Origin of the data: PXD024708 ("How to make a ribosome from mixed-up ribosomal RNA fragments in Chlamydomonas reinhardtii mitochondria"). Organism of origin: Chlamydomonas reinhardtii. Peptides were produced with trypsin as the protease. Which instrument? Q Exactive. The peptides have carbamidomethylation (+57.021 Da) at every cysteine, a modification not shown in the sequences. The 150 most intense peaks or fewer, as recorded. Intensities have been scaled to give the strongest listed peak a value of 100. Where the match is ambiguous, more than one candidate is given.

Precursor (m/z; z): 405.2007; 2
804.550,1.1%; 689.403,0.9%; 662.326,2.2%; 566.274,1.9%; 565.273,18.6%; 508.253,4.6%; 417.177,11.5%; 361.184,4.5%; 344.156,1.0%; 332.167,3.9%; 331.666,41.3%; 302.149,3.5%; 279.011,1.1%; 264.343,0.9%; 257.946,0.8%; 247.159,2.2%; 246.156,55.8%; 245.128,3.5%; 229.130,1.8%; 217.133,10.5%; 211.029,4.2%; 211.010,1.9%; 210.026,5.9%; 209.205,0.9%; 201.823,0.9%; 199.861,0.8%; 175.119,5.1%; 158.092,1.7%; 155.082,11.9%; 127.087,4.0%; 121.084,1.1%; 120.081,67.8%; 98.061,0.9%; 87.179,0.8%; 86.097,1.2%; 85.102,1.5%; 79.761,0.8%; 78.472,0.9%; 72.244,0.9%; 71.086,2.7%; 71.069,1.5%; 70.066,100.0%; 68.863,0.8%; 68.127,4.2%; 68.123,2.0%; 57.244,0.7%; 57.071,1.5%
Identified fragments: 175.12 y1 +R, 246.16 y2 +A, 361.18 y3 +D, 508.25 y4 +F, 565.27 y5 +G, 662.33 y6 +P, 331.67 y6^2+, 245.13 b2 +FP, 302.15 b3 +G, 158.09 y1-NH3, 229.13 y2-NH3, 344.16 y3-NH3, 217.13 a2, 127.09 int PG-CO, 155.08 int PG, 417.18 int PGFD, 70.07 imm P, 120.08 imm F, 71.07 imm P 13C, 121.08 imm F 13C, 247.16 y2 13C, 332.17 y6^2+ 13C, 566.27 y5 13C
First choice: FPGFDAR (confidence 99%)
Calculated monoisotopic mass: 808.3868 Da | Mass error: +0.1 ppm | Intensity explained: 90% | Backbone bonds with an ion: 6 of 6 | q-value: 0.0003 | Protein's organism: Chlamydomonas reinhardtii | Measured neutral mass: 808.387 Da